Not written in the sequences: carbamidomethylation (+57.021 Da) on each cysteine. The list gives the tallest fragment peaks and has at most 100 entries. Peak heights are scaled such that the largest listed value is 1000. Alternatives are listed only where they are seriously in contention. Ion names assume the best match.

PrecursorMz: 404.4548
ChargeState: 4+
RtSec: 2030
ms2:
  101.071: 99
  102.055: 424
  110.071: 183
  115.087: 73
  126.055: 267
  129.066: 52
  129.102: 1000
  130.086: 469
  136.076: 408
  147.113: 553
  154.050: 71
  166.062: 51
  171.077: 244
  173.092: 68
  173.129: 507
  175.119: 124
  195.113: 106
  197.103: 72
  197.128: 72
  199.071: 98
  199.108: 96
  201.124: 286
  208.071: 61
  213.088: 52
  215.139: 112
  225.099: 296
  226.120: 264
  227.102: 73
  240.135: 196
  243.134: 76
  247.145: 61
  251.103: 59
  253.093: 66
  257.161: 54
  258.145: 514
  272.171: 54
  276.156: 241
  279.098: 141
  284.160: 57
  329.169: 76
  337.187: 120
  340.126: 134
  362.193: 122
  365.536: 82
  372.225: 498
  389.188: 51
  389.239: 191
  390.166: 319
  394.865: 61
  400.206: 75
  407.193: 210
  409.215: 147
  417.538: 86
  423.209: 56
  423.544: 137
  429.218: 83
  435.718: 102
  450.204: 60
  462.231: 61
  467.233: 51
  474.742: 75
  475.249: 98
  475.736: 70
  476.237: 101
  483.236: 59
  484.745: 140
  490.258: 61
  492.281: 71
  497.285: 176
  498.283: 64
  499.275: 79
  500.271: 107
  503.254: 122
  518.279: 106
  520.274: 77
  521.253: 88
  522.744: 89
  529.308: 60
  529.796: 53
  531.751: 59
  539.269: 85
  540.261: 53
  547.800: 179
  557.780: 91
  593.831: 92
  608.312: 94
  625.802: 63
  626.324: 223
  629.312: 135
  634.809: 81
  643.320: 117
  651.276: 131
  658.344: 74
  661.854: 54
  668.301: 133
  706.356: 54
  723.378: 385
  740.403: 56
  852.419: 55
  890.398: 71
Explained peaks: y1 +K at 147.113 | y2 +E at 276.156 | y3 +L at 389.239 | y4 +E at 518.279 | y10 3+ at 400.206 | y11 2+ +S at 643.320 | y11 3+ at 429.218 | y1-H2O at 129.102 | y1-NH3 at 130.086 | y2-H2O at 258.145 | y4-H2O at 500.271 | y5-NH3 at 629.312 | y11-NH3 2+ at 634.809 | b2-H2O at 199.071 | b6-H2O at 651.276 | b9-H2O 2+ at 476.237 | b10-H2O 2+ at 540.261 | a1 at 102.055 | internal-SHD at 340.126 | immonium Q at 101.071 | immonium H at 110.071
Best candidate: ESISHDKATQELEK (probable)
PTMs: none
Elemental formula: C67H111N19O27
Calculated mass: 1613.7897 Da
Precursor error: +0.3 ppm
Explained intensity: 34%
Cleavages seen: 6 of 13
Source protein: Thymosin beta (DPMN_113171, A0A9D4KH13)
Residues: 68-81
Precursor neutral mass: 1613.790 Da
Residues the ladder does not order: E1-I3, H5-Q10
Looks chimeric with: KYDLPEKRPDPQK (4+, m/z 404.22): y3 at 372.225 | b3 at 407.193 | b4 at 520.274 | y6 at 740.403

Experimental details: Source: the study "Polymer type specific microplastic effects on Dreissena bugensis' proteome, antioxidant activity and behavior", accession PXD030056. Taxonomy: Dreissena rostriformis bugensis. Digestive gland lysed in urea/thiourea/CHAPS buffer, sonicated, reduced, alkylated and trypsin-digested in solution; nano-LC on PepMap C18 (50 cm) with 170 min gradient; Q Exactive HF-X data-dependent acquisition, top 15. Experimental condition: material: digestive gland. Peptides were generated by digestion with trypsin. Acquisition was done on Q Exactive HF-X.